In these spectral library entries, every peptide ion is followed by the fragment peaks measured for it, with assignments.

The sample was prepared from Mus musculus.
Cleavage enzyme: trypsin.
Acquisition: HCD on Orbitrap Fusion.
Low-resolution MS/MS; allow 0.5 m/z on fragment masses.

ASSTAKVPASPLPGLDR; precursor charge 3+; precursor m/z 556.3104
129.10 37
143.14 19
175.14 41 y1
183.19 30
187.14 19
199.13 20
200.17 14
201.10 10
211.19 14
227.14 22
228.13 15
279.27 85 y5 2+
353.48 8
357.96 18
359.16 27
360.24 8
377.19 10
384.41 13 y7 2+
406.38 26
416.01 16
434.27 26
441.92 19 b10-H2O 2+
460.26 22 y4
499.46 17 b11 2+
539.57 20
558.34 62
584.95 28
611.46 19
633.53 27
645.39 25 b7
646.51 22
661.04 100 y13 2+
670.45 12 y6
709.33 24
709.94 14
714.42 13
715.45 15
767.48 34 y7
768.47 20 y7 13C
811.46 24
812.56 12
813.54 11
882.52 30 b10-H2O
883.53 16 b10-H2O 13C
884.58 15
900.46 36 b10
901.45 17 b10 13C
919.42 5
935.61 5
942.44 10
977.65 5
1022.57 22 y10
1023.56 12 y10 13C
1071.52 5
1072.78 3
1093.62 3 b12-NH3
1095.86 4
1110.61 5 b12
1111.58 3 b12 13C
1121.61 2 y11
1122.75 1 y11 13C
1168.62 6
1169.64 2
1205.69 1
Probability correct: 0.99

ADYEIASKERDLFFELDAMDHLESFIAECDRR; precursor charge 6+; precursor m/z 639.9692
120.22 27 imm(F)
136.09 66 imm(Y)
141.08 31
159.09 25 a2
166.20 49 y2 2+
187.12 27 b2
215.14 17
251.20 29
265.13 18
279.12 11
293.13 29
299.17 13
300.14 8
331.22 13 y2
350.13 7 b3
375.37 6 y6 2+
383.01 5
390.26 7
406.25 6
408.17 13
461.05 6 b4-H2O
479.22 17 b4
492.82 34
493.78 7
531.18 28 y4-H2O
548.83 16 y9 2+
574.71 26
592.42 11 b5
598.52 46
599.20 24
613.41 40 y10 2+
636.94 100
670.00 48 y11 2+
674.67 42 y17 3+
711.56 21
730.70 28
738.64 55 y12 2+
794.37 33
796.12 41 y13 2+
797.12 27
811.62 25
812.33 42
840.26 27
861.67 23 y14 2+
872.42 15
897.17 23 y15 2+
907.81 10 b15 2+ or b23-H2O 3+
908.58 12
947.54 13
948.47 8
954.72 37 y16 2+
955.59 16
1011.60 18
1066.63 10 y18-H2O 2+
1075.73 9 y18 2+
1076.60 12
1082.40 9
1094.57 10
1149.79 7
1152.56 8
1223.62 12
1224.57 7
1225.56 5
1336.66 6 y22 2+
Probability correct: 0.99

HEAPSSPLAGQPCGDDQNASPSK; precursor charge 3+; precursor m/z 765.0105
129.08 36 y1-H2O
147.08 10 y1
173.14 8
175.13 11
185.09 8
186.09 15
201.12 12
226.16 7
234.10 8 y2
240.12 16
257.07 8
331.20 19 y3
344.62 35
345.40 10
353.69 40 b7 2+
369.25 10
373.32 9
410.37 32 b8 2+
418.19 10 y4
436.89 8 b9-H2O 2+
445.99 26 b9 2+
467.17 10
485.06 8
501.75 13
516.29 11
529.28 11 b11-H2O 2+
591.45 42
592.33 22
599.31 13
609.17 22
609.99 82 y12 2+
610.98 21
637.11 100
676.06 18
684.55 19
701.44 28
747.30 29
759.47 38
819.42 33 b8
820.56 22 b8 13C
830.21 19
831.11 21
873.50 27
890.49 18 b9
905.84 14
906.71 25
917.39 15
942.51 12
947.47 23 b10
956.65 11
1001.70 8
1018.49 15 y10
1019.67 10 y10 13C
1054.59 8
1075.54 31 b11
1076.48 20 b11 13C
1121.46 9 y11
1122.45 11
1200.65 14
1218.56 86 y12
1219.57 49 y12 13C
1220.48 17
1272.88 29
1273.73 18
Probability correct: 0.99

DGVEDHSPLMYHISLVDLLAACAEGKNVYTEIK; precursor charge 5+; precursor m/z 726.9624
129.17 12 y1-H2O
131.15 7
136.14 10 imm(Y)
147.11 10 y1
159.11 4
185.14 5
201.10 6
225.17 5
242.16 15 y2-H2O
243.07 6
246.10 4
260.23 9 y2
344.19 3
355.22 3
360.16 2
371.29 4
425.28 2
446.15 2
473.38 3
490.31 6 y4
526.44 4 y9 2+
554.94 3
581.64 2
582.47 3
591.06 4 y10 2+
626.50 8 y11 2+
653.35 9 y5
677.75 17 y12 2+
678.48 13
682.75 8
691.50 11 b12 2+
713.37 19 y13 2+ or y20 3+
714.09 23
748.01 13 b13 2+
749.15 62 y14 2+
782.54 13 b14-H2O 2+
791.58 13 b14 2+
805.62 15 y15 2+
839.15 21
847.75 13 b15 2+
848.58 12
866.59 9 y7
897.67 16 b16 2+
912.27 10
945.89 9 b17-H2O 2+
955.19 100 b17 2+
956.12 32
968.85 34 y18 2+
969.61 27
1011.75 31 b18 2+
1012.68 15
1024.81 7
1051.55 8 y9
1052.59 5 y9 13C
1068.29 5 b19 2+
1113.23 3
1144.61 2
1169.61 3
1180.68 3 y10
1181.58 3
1237.53 3
1244.55 5 b11
1245.59 2 b11 13C
1350.72 3
Probability correct: 0.99